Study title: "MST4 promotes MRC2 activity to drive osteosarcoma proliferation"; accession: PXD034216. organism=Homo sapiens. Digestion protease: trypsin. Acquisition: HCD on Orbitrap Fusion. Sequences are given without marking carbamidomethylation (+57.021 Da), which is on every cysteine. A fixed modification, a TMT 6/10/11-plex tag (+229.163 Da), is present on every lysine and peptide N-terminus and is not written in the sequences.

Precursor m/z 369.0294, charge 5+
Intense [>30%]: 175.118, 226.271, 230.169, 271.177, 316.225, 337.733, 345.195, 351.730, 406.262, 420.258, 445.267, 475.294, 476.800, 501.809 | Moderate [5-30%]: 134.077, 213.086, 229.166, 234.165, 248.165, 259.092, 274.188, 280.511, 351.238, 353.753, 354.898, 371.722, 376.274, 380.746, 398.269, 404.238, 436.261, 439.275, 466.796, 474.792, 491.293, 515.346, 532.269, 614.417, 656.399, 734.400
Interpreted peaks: {"376.274": "y1 +K", "316.225": "y3^2 +VR", "380.746": "y4^2 +E", "445.267": "y5^2 +E", "501.809": "y6^2 +I", "345.195": "b1 +D", "351.730": "b2^2 +K", "420.258": "b3^2 +H", "280.511": "b3^3", "476.800": "b4^2 +I", "515.346": "y2-NH3", "614.417": "y3-NH3", "436.261": "y5-H2O^2", "259.092": "EE internal", "230.169": "whole tag"}
First choice: DKHIEEVRK - firm, 99%
Calculated mass: 1840.1139 Da | Mass error: -1.8 ppm | Matched intensity: 55% | Bonds covered: 7 of 8 | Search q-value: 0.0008 | Observed mass: 1840.111 Da | Residues whose order the peaks leave open: V7-R8